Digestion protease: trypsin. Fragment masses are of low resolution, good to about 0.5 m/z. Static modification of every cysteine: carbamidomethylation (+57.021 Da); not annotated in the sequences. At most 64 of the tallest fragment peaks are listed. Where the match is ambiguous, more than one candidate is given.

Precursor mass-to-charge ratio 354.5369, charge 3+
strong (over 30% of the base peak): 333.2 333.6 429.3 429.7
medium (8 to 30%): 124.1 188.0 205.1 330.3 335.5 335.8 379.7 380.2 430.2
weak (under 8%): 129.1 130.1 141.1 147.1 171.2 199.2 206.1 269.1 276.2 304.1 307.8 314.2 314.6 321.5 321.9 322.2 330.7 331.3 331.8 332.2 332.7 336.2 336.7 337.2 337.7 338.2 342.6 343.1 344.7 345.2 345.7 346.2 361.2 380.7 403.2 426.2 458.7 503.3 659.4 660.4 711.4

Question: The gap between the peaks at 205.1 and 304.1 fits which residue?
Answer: The difference is 99.0, which corresponds to valine (V), residue mass 99.1.

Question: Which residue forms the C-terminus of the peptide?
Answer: K, that is, lysine.

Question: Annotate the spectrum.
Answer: b2-NH3 188.0, b2 205.1, b3 304.1, y6²⁺ 330.3, y9³⁺ 335.8, y7²⁺ 379.7, y8²⁺ 429.3, y6 659.4

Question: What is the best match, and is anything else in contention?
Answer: GM(+15.99)VVGIKVDK [99%]

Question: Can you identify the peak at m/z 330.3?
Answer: The ion at m/z 330.3 is y6²⁺, corresponding to the last 6 residues (GIKVDK), charge 2+.

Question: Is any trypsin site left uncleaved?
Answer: The count is 1, after K7.

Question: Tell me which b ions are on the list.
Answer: b2 and b3.

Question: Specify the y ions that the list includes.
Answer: y6, y7, y8 and y9.